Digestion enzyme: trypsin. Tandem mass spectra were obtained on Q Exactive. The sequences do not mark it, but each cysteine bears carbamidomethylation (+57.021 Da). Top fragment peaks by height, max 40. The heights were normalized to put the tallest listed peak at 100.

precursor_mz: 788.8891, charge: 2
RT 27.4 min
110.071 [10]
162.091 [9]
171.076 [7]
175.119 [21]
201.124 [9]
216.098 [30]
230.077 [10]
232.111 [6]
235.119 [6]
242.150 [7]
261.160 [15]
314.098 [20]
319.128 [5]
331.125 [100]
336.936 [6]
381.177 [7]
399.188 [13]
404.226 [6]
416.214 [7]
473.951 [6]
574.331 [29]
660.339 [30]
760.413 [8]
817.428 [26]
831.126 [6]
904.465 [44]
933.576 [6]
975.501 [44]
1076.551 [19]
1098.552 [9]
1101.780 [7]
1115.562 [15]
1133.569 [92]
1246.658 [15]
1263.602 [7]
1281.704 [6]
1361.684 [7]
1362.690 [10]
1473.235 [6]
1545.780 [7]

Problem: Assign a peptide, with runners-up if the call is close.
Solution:
- TNDIGTASGWGLTQR (99%)

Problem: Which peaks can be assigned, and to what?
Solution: 331.125 = b3; 1133.569 = y11; 975.501 = y9; 904.465 = y8; 216.098 = b2; 574.331 = y5; 817.428 = y7; 175.119 = y1; 314.098 = b3-NH3; 1076.551 = y10; 1115.562 = y11-H2O; 1246.658 = y12; 230.077 = int. ND; 1362.690 = y13 isotope; 760.413 = y6; 1361.684 = y13; 404.226 = y3

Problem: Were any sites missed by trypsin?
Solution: No.

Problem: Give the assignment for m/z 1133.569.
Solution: You are looking at y11 at m/z 1133.569, which corresponds to the last 11 residues (GTASGWGLTQR), charge 1+.